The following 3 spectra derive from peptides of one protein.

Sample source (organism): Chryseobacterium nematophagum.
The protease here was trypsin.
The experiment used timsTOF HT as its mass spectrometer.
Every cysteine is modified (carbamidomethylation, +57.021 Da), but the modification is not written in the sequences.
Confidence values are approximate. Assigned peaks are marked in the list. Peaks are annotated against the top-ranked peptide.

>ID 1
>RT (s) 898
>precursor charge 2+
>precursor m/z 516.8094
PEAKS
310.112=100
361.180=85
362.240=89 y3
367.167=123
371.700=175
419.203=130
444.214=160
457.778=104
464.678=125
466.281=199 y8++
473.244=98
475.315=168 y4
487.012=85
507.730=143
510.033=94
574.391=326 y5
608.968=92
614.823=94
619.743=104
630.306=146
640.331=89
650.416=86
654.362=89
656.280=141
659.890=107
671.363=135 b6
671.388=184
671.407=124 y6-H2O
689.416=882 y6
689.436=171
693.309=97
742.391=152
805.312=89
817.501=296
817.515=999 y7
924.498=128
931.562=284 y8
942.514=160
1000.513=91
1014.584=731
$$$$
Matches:
1. TNKDVISKK [0.99]

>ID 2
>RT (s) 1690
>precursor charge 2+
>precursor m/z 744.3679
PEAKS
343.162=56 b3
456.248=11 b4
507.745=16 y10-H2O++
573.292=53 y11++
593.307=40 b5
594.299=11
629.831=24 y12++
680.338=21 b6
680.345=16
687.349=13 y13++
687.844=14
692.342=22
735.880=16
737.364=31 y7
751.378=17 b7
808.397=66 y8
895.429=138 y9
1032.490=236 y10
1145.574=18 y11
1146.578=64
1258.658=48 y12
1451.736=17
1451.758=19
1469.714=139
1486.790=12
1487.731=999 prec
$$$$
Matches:
1. NDIIHSAYSSAGPR [0.99]

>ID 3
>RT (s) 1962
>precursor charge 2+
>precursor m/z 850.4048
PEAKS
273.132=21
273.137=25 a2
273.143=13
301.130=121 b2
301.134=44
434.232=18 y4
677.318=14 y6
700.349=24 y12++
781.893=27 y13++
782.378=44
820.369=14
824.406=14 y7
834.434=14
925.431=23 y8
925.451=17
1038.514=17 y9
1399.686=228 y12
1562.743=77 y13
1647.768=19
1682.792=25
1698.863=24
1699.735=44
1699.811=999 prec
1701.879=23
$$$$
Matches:
1. HYPYTITFQDGTTR [0.99]

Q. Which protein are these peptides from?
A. T9SS C-terminal target domain-containing protein (D1632_13500, A0A3M7L785).

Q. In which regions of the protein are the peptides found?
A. HYPYTITFQDGTTR (166-179), NDIIHSAYSSAGPR (360-373), TNKDVISKK (697-705).

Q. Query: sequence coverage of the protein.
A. 37 of 709 amino acid residues (5%).